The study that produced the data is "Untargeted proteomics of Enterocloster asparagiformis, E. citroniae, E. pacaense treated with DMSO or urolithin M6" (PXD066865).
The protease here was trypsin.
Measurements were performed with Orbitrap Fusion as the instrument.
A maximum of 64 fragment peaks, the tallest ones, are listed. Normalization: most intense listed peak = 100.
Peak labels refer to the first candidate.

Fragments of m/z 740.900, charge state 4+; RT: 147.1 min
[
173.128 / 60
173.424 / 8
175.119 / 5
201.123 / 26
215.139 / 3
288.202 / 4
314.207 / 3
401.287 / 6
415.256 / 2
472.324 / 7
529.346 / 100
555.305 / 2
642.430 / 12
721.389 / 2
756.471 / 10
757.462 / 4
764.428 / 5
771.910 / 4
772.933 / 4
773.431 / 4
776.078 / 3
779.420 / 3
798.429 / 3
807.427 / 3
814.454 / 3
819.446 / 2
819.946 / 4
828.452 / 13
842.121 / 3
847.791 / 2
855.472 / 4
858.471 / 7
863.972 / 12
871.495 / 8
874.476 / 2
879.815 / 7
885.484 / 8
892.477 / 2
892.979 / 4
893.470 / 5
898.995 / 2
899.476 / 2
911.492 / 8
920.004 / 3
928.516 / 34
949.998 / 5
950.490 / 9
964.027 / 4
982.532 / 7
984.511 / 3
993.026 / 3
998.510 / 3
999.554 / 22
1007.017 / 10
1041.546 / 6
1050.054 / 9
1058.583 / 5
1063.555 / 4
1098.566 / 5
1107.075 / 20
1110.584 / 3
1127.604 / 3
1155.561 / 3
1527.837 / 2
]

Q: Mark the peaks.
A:
* 529.346 = y5
* 173.128 = a2
* 928.516 = y9
* 201.123 = b2
* 999.554 = y10
* 642.430 = y6
* 756.471 = y7
* 911.492 = y9-NH3
* 871.495 = y8
* 982.532 = y10-NH3
* 472.324 = y4
* 401.287 = y3
* 175.119 = y1
* 288.202 = y2
* 314.207 = b3
* 1127.604 = y11
* 215.139 = IT internal
* 1110.584 = y11-NH3
* 415.256 = b4
* 898.995 = y17^2
* 555.305 = y11-H2O^2

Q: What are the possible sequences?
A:
- TVITGIEM(+15.99)FRKLLDEAQAGDNIGALLR: 99%

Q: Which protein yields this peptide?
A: Elongation factor Tu (tuf, A0ABV1DF22, Enterocloster hominis), residues 257 to 283.